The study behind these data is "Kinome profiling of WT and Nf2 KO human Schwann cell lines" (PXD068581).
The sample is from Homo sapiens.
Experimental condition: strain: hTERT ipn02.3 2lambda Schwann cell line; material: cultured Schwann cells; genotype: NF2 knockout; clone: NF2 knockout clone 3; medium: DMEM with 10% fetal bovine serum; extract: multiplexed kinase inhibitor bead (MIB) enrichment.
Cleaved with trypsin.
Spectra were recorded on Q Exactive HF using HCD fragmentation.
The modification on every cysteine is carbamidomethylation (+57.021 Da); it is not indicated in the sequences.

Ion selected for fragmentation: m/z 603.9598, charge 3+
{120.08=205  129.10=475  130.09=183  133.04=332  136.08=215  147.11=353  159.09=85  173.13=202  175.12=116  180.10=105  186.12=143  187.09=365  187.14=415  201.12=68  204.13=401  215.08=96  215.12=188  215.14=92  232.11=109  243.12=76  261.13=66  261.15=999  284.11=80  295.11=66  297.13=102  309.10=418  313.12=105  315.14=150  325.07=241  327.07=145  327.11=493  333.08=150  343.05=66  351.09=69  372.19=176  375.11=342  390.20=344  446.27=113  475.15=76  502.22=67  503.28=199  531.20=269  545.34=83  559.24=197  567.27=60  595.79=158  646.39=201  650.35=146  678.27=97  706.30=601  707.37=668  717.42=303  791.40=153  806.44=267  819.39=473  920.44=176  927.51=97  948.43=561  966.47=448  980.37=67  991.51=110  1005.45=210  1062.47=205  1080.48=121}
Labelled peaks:
y1: 175.12
y4: 446.27
y5: 545.34
y6: 646.39
y7: 717.42
b2: 261.13
b9: 980.37
y11-NH3++: 595.79
b2-H2O: 243.12
Likeliest peptide: IM(+15.99)ASSPDM(+15.99)DLATVSALR (90%)
Chemical formula: C74H128N20O28S2 | Error: -4.0 ppm | Intensity explained: 8% | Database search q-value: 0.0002 | From protein: Pyrroline-5-carboxylate reductase 1, mitochondrial (PYCR1, P32322) | Residues: 30-46 | Taxon: Homo sapiens | Observed mass: 1808.858 Da | Residues the ladder does not order: I1-M2, A3-D9, S14-L16